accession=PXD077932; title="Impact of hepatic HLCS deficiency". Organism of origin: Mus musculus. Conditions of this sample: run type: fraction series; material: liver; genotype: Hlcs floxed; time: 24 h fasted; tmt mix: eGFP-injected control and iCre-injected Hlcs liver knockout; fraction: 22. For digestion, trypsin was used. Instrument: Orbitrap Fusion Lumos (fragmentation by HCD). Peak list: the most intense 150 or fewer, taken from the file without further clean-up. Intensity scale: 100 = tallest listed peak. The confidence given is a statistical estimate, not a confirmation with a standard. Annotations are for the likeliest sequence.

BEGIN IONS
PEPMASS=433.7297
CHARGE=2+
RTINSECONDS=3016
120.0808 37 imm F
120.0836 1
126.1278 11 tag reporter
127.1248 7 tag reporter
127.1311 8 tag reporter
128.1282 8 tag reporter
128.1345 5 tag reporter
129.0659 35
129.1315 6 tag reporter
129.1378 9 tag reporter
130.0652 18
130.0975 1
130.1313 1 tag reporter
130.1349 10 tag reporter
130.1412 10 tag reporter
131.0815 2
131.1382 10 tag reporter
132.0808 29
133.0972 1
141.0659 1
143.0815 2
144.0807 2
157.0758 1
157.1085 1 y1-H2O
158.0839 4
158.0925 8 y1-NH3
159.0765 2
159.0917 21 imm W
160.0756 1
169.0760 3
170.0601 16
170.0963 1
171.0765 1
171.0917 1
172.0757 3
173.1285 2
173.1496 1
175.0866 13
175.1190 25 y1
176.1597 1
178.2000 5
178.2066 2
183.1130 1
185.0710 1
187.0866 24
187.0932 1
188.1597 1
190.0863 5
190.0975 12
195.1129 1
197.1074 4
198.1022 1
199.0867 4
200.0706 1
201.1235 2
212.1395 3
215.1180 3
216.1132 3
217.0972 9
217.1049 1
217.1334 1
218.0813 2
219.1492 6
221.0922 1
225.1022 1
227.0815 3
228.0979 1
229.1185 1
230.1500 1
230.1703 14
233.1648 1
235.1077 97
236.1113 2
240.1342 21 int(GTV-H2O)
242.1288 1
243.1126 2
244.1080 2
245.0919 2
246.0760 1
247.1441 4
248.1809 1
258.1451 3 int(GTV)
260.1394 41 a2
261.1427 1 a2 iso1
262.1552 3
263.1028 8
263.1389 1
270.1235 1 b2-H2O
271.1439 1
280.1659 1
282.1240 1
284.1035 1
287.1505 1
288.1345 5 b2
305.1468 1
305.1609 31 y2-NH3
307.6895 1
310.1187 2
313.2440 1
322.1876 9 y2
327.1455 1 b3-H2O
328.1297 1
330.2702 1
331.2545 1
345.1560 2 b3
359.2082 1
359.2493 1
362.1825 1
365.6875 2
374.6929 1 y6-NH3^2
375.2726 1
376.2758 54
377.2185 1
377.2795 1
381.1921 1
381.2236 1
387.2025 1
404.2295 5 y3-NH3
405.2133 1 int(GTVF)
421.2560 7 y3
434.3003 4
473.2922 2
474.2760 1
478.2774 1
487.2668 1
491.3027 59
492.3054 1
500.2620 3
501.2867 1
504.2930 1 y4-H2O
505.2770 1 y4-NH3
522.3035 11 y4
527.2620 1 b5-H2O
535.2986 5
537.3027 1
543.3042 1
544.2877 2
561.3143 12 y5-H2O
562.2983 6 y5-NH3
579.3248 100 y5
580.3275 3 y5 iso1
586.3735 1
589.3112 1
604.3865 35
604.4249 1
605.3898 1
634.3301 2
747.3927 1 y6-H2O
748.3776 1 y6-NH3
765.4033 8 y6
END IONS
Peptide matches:
* TWGTVFR, probability 0.99
Elemental formula: C41H59N11O10
Theoretical neutral mass: 865.4446 Da
Cleavages seen: 6 of 6
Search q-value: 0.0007
Source protein: Phenylalanine-4-hydroxylase (Pah, P16331)
Position in protein: 186-192